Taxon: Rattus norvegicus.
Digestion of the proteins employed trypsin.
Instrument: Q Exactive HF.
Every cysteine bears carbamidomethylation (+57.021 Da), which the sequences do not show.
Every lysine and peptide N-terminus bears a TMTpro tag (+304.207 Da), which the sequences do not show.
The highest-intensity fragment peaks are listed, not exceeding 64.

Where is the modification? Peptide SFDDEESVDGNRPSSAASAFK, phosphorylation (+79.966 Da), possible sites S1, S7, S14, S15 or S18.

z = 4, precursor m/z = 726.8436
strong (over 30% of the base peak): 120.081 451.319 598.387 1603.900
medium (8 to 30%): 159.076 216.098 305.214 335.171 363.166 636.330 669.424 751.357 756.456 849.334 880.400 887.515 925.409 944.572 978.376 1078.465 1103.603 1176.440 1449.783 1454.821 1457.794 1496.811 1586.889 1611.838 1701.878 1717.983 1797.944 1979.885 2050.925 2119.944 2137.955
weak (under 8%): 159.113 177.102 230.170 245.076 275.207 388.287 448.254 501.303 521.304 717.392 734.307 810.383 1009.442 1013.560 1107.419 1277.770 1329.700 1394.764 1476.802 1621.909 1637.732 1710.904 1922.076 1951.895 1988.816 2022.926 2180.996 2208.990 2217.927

S1 bears the modification, and the peptide is S[Phospho]FDDEESVDGNRPSSAASAFK. A fit to b4 at 849.334, b5 at 978.376 and y15 at 1797.944 is obtained with S1 and not with S7. A fit to b4 at 849.334, b5 at 978.376 and y13 at 1611.838 is obtained with S1 and not with S14. Localization to S1 is in line with b4 at 849.334, b5 at 978.376 and y13 at 1611.838; localization to S15 is not.

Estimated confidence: 0.99
Peak labels: imm(F) (120.081), internal SA (159.076), internal DE (245.076), tag ion (305.214), y1 (451.319), b2-H3PO4 (521.304), y2 (598.387), b3-H3PO4 (636.330), y3 (669.424), b3 (734.307), b4-H3PO4 (751.357), y4 (756.456), b4 (849.334), b5-H3PO4 (880.400), b5 (978.376), b6-H3PO4 (1009.442), b6 (1107.419), b7-H2O (1176.440), y12 (1496.811), y13 (1611.838), b12-H3PO4 (1637.732), y14 (1710.904), y15 (1797.944), b16-H3PO4 (1979.885), b15-H2O (1988.816), b17-H3PO4 (2050.925), b18-H3PO4 (2137.955), b19-H3PO4 (2208.990), b18-H2O (2217.927)